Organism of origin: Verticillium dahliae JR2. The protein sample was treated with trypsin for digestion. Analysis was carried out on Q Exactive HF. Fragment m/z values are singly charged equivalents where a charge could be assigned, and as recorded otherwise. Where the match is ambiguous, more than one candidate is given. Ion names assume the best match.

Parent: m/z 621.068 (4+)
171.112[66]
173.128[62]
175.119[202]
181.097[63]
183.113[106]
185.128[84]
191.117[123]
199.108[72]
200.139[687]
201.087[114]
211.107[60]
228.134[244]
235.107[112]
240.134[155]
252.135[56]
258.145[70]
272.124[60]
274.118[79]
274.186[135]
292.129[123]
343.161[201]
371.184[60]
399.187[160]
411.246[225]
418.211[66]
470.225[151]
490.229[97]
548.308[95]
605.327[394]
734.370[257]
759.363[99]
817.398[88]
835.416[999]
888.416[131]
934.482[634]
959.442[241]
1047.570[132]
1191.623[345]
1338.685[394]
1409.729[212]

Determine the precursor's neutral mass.
By the relation M = (m/z − 1.00728) × 4, M is 2480.243 Da.

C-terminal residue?
Residue: arginine (R).

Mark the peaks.
171.112 is int PT-CO; 175.119 is y1; 181.097 is int PT-H2O; 185.128 is int AL; 199.108 is int PT; 200.139 is a2; 201.087 is int AE; 211.107 is b2-NH3; 228.134 is b2; 240.134 is int GSL-H2O; 258.145 is int GSL; 272.124 is int AEA; 274.118 is int FGS-H2O; 274.186 is y2; 292.129 is int FGS; 343.161 is b3; 399.187 is int PTAE; 411.246 is y3; 418.211 is y7(2+); 470.225 is int PTAEA; 490.229 is b4; 548.308 is y4; 605.327 is y5; 734.370 is y6; 759.363 is b7; 817.398 is y7-H2O; 835.416 is y7; 888.416 is b8; 934.482 is y8; 959.442 is b9; 1047.570 is y9; 1191.623 is y11; 1338.685 is y12; 1409.729 is y13

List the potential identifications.
NIDFPTAEALAFGSLVTEGHHVR
ID confidence: almost certain, 99%